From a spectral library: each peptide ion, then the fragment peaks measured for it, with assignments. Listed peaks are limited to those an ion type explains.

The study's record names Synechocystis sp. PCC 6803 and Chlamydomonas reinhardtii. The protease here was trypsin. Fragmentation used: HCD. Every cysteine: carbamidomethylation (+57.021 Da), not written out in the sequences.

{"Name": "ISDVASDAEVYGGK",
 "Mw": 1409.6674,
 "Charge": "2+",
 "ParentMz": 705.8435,
 "mz": [187.107, 201.123, 261.155, 298.139, 302.135, 316.150, 403.146, 424.219, 523.286, 652.326, 925.426, 996.459],
 "intensity": [36, 29, 23, 21, 32, 59, 19, 43, 25, 19, 53, 100],
 "label": ["y2-NH3+", "b2+", "y3+", "b3-H2O+", "int. SDV", "b3+", "int. SDAE", "y4+", "y5+", "y6+", "y9+", "y10+"]}
Estimated confidence: almost certain, 99%

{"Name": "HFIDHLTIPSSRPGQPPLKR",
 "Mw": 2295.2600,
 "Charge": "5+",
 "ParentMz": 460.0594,
 "mz": [120.080, 175.118, 305.704, 325.655, 423.717, 432.723, 440.589, 456.658, 456.855, 513.245, 513.350, 562.965, 568.336, 610.400, 611.852, 622.307, 633.693, 650.302, 651.864, 660.378, 716.917],
 "intensity": [9, 10, 8, 25, 23, 7, 38, 14, 10, 31, 21, 7, 7, 8, 20, 7, 7, 16, 9, 100, 7],
 "label": ["F immonium", "y1+", "y5++", "b5++", "b7-H2O++", "b7++", "y12+++", "precursor-NH3^5", "precursor-NH3^5 isotope", "b4+", "y4+", "b15+++", "y10++", "y5+", "y11++", "a5+", "y17+++", "b5+", "y12-NH3++", "y12++", "y13++"]}
Estimated confidence: almost certain, 99%

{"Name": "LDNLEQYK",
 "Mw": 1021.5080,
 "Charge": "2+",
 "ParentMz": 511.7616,
 "mz": [136.075, 201.123, 229.118, 310.174, 343.161, 438.234, 567.274, 680.359, 794.402, 909.426],
 "intensity": [47, 39, 52, 35, 50, 53, 77, 51, 68, 100],
 "label": ["Y immonium", "a2+", "b2+", "y2+", "b3+", "y3+", "y4+", "y5+", "y6+", "y7+"]}
Estimated confidence: almost certain, 99%